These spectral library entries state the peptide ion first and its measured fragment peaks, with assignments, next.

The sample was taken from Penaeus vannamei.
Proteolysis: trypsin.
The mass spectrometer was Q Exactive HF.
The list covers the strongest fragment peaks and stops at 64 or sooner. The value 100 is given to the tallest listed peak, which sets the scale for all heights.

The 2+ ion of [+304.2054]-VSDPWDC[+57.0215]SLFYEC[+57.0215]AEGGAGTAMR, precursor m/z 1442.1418
606.334:100 b3+
404.274:46 b1+
141.093:23
147.110:21
203.183:17
305.206:15
720.345:14 y8+
2277.941:12 b17+
221.194:11
175.119:10 y1+
491.307:10 b2+
1004.493:9 b6+
376.287:8 a1+
1080.456:7 y11+
253.078:7
588.322:7 b3-H2O+
159.104:7
1879.784:7 y17+
205.190:6
139.087:6
204.087:6
473.296:6 b2-H2O+
1372.566:6 y13+
451.314:6
149.116:5
304.223:5
1209.495:5 y12+
605.332:5
138.055:5
136.076:5 imm(Y)
1519.631:5 y14+
110.072:4
223.201:4
535.265:4 y5+
920.435:4 y10+
399.166:3 int(DPW)
849.393:3 y9+
201.183:3
376.240:3
157.097:3
377.194:3 y3+
663.322:3 y7+
219.194:3
534.352:3
1433.637:2 precursor-NH3++
323.217:2
168.066:2
212.103:2
126.055:2
403.273:2
1719.757:2 y16+
1511.717:2 b10+
1037.480:2
186.076:2
889.468:2 b5+
1336.650:2
158.081:2
508.335:2
1632.715:2 y15+
861.469:2
463.314:2 a2+
1083.479:2
2480.001:2 y22+
145.100:2
Confidence: confident

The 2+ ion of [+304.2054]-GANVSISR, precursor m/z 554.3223
803.438:100
961.535:56
175.119:38 y1+
203.184:36
547.308:22 b3+
147.110:22
221.194:18
887.450:17
362.228:16 b1+
245.124:15 y2-NH3+
943.520:14
733.410:14 b5+
545.814:13 precursor-NH3++
646.376:12 b4+
141.093:11
806.416:11
959.528:11
205.190:10
715.396:10 b5-H2O+
358.203:10 y3-NH3+
462.266:9 y4+
201.182:9
545.316:8 precursor-H2O++
433.264:8 b2+
159.104:8
158.092:8 y1-NH3+
675.380:8 y6+
746.417:7 y7+
556.304:7
262.151:7 y2+
785.429:6
968.514:6
305.207:6
219.526:5
149.116:5
561.334:5 y5+
112.087:5 imm(R-NH3)
219.192:5
405.269:4 a2+
735.391:4
223.201:4
375.234:4 y3+
243.109:4
323.691:4
885.450:4
130.061:4
201.124:4
787.420:4
103.089:4
139.087:4
942.515:3
846.492:3 b6+
327.120:3
157.096:3
618.379:3
472.756:3
376.244:3
658.351:3 y6-NH3+
915.508:3 b7-H2O+
951.528:3
367.207:3
190.152:2
941.508:2
539.818:2
Confidence: confident

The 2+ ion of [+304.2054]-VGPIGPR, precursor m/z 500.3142
695.420:100
596.351:60 y6+
857.524:47
404.278:34 b1+
201.181:27
312.166:26 y3-NH3+
461.300:22 b2+
781.439:19
255.145:18 y2-NH3+
855.522:18
391.223:17
145.099:15
219.192:13
839.512:13
539.330:12 y5+
305.209:11
175.118:10 y1+
329.193:10 y3+
143.101:10
643.443:9 a4+
376.283:9 a1+
671.439:8 b4+
163.111:8
579.324:7 y6-NH3+
728.459:7 b5+
420.253:7
215.113:6
145.110:5
837.518:5
143.110:5
304.226:4
112.087:4 imm(R-NH3)
212.139:4
155.081:4
425.256:4
183.149:4
272.172:4 y2+
678.395:4
161.110:4
398.224:3
158.093:3 y1-NH3+
522.303:3 y5-NH3+
140.082:3
269.159:3
453.251:3
127.087:3
382.215:3
339.238:3
243.116:2
219.666:2
479.300:2
491.306:2 precursor-H2O++
606.333:2
558.355:2 b3+
753.445:2
510.271:2
460.299:2
442.279:2 y4+
295.139:2
843.521:2
822.488:2
841.503:2
605.290:2
609.785:2
Confidence: confident

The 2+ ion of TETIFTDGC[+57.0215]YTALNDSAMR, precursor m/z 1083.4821
491.270:100
782.393:67
619.328:58
376.243:50
895.477:46
203.183:32
314.134:31 b3-H2O+
141.093:30
147.110:30
332.145:25 b3+
231.097:24 b2+
288.203:23
221.194:23
754.398:22
175.119:20 y1+
464.228:20 y4+
451.313:20
952.500:20
305.206:20
110.071:19
201.182:17
136.076:17 imm(Y)
205.190:15
253.079:15
1358.578:14 y12+
219.193:13
978.467:12 y9+
139.087:12
223.201:11
149.116:11
867.483:10
187.144:10
1574.653:9 y14+
159.104:9
877.421:9 y8+
418.294:9
427.218:9 b4-H2O+
323.216:8
157.097:8
693.293:8 y6+
215.138:8
145.099:8
591.333:8
1141.531:7 y10+
1065.591:7
143.099:7
720.386:7
159.091:7
203.102:7 a2+
138.055:7
806.385:7 y7+
169.133:6
1473.618:6 y13+
1721.745:6 y15+
213.087:6 b2-H2O+
420.235:6
970.511:6
163.111:6
372.140:6
1722.724:6
204.087:6
244.092:5
156.076:5
486.281:5
Confidence: confident